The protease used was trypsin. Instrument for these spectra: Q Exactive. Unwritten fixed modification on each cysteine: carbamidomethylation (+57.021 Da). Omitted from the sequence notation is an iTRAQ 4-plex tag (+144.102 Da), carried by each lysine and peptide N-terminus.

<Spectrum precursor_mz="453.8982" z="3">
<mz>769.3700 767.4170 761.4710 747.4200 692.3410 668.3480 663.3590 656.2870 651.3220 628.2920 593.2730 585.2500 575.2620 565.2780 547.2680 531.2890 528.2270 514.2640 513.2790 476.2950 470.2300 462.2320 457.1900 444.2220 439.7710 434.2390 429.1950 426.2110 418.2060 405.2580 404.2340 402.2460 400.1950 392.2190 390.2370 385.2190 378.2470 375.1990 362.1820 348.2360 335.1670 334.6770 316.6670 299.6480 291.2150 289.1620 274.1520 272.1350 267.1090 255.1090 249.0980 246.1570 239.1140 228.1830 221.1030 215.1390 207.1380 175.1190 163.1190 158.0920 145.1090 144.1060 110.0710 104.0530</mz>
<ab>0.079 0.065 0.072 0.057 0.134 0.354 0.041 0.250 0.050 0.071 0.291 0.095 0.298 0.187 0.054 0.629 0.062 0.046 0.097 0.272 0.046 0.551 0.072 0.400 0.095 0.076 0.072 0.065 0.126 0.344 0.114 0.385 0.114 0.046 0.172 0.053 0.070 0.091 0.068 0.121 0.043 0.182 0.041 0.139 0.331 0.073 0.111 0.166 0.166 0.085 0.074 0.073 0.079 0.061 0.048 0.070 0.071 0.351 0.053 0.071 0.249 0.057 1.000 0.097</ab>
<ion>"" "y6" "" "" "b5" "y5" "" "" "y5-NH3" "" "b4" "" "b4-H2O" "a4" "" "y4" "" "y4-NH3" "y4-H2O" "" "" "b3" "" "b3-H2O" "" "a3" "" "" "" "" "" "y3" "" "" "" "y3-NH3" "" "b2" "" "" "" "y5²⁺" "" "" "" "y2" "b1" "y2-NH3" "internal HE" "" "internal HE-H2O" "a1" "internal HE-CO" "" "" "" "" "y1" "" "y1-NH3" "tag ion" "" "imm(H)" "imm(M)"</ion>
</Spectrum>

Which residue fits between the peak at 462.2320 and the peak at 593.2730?
Observed 131.0410, residue mass 131.0405, matched to methionine (M).

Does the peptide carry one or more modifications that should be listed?
The answer is no.

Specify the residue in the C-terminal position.
Arginine, R.

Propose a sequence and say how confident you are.
ETSMVHELNR
Chance of being right: 99%

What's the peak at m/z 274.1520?
m/z: 274.1520 | Ion: b1 | Description: the first residue (E), charge 1+

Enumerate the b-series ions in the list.
b1, b2, b3, b4 and b5.